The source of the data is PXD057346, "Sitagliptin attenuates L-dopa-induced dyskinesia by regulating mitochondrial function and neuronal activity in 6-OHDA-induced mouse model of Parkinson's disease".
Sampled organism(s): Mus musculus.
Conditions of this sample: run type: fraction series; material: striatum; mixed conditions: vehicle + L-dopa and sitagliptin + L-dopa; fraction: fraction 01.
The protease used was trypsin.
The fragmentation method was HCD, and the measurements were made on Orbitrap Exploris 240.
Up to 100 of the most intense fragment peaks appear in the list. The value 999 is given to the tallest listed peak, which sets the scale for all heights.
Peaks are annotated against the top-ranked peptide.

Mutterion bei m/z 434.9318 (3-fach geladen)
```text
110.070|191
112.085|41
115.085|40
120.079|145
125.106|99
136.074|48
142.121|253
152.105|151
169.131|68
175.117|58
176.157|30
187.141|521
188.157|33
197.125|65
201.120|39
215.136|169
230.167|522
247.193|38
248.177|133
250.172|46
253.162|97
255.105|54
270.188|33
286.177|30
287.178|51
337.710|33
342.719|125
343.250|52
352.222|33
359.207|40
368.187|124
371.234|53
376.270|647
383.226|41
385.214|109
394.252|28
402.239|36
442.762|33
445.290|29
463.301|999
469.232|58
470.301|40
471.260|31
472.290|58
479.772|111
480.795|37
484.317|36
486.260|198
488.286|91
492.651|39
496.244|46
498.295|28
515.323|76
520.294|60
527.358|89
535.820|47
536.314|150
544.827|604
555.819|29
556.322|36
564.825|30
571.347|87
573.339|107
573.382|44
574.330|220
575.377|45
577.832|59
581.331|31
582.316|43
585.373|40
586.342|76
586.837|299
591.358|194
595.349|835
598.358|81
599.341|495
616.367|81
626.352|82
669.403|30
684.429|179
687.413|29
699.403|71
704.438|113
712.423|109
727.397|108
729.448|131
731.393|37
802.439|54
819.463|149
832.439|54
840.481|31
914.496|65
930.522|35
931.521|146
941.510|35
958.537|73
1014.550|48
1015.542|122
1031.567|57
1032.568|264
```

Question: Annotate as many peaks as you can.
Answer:
* 376.270 = y1
* 463.301 = y2
* 591.358 = y3
* 704.438 = y4
* 819.463 = y5
* 488.286 = y6++
* 544.827 = y7++
* 595.349 = y8++
* 215.136 = b2
* 484.317 = b4
* 599.341 = b5
* 712.423 = b6
* 840.481 = b7
* 445.290 = y2-H2O
* 574.330 = y3-NH3
* 287.178 = y3-H2O++
* 687.413 = y4-NH3
* 802.439 = y5-NH3
* 958.537 = y6-NH3
* 479.772 = y6-NH3++
* 535.820 = y7-H2O++
* 536.314 = y7-NH3++
* 586.342 = y8-H2O++
* 586.837 = y8-NH3++
* 197.125 = b2-H2O
* 581.331 = b5-H2O
* 582.316 = b5-NH3
* 187.141 = a2
* 571.347 = a5
* 684.429 = a6
* 270.188 = internal-LR
* 371.234 = internal-TLR
* 385.214 = internal-LRD
* 486.260 = internal-TLRD
* 498.295 = internal-LRDL
* 112.085 = imm. R-NH3
* 230.167 = tag ion

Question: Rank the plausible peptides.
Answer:
- LTLRDLQSK[+229.1629], 99%

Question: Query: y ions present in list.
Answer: y1, y2, y3, y4, y5, y6, y7 and y8.